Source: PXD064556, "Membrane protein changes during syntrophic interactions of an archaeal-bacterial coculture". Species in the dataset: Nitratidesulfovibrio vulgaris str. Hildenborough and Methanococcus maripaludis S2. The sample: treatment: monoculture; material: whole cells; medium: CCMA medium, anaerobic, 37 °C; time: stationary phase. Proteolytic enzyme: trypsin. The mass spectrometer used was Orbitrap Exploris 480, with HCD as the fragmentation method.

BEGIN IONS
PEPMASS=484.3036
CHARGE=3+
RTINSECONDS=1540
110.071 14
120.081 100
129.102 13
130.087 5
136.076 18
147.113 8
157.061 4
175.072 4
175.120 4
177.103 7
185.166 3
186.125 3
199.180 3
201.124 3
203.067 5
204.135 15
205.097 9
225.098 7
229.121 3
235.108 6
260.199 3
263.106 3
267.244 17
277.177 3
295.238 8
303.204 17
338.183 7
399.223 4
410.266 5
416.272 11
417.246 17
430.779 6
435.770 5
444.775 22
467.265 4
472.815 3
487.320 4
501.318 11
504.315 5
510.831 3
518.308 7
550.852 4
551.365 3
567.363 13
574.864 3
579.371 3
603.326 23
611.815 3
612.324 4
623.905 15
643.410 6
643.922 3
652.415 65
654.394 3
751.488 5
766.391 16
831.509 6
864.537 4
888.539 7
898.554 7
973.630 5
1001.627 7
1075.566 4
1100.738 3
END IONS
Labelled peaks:
* 147.11 = y1
* 204.14 = y2
* 303.20 = y3
* 277.18 = y5(2+)
* 654.39 = y6
* 864.54 = y8
* 567.36 = y10(2+)
* 623.91 = y11(2+)
* 416.27 = y11(3+)
* 652.42 = y12(2+)
* 205.10 = b2
* 898.55 = b8
* 518.31 = b9(2+)
* 129.10 = y1-18
* 130.09 = y1-17
* 186.13 = y2-18
* 643.41 = y12-18(2+)
* 177.10 = a2
* 110.07 = imm(H)
* 120.08 = imm(F)
Likeliest peptide: FGLIRPITHIVGK (confidence 0.50) or FGLLRPITHIVGK (confidence 0.50)
The I/L forms fit the peaks equally well.
Neutral mass: 1449.889 Da